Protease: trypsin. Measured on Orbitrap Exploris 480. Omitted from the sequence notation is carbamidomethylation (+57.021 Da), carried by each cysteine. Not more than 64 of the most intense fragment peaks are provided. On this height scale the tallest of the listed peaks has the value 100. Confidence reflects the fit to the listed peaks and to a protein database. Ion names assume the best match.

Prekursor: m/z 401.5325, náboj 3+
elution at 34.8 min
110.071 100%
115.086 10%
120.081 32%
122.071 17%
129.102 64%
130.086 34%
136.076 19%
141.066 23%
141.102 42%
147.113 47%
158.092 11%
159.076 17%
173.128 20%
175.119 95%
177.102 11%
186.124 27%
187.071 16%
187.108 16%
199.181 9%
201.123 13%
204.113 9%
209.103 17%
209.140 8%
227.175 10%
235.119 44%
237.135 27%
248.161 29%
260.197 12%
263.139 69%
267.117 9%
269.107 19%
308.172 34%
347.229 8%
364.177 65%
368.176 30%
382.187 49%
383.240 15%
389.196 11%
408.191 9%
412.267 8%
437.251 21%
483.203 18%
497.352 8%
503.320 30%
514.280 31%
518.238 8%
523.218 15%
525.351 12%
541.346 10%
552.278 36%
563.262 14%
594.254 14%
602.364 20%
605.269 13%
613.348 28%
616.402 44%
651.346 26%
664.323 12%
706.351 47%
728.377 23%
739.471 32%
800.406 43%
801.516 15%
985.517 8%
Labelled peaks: H immonium at 110.07 | y1-18 at 129.10 | y1-17 at 130.09 | y1 at 147.11 | a2 at 209.14 | b2 at 237.14 | y2 at 248.16 | b8-18(2+) at 389.20 | y3 at 408.19 | y4 at 523.22 | y5 at 594.25
Putative IDs: {"VHTGLTADCTK": 0.99}
PTMs: only the fixed ones
Theoretical neutral mass: 1201.5761 Da
Matched intensity: 22%
Bond coverage: 6 of 10
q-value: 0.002
Observed mass: 1201.576 Da
Order taken from the database: V1-H2, T3-T6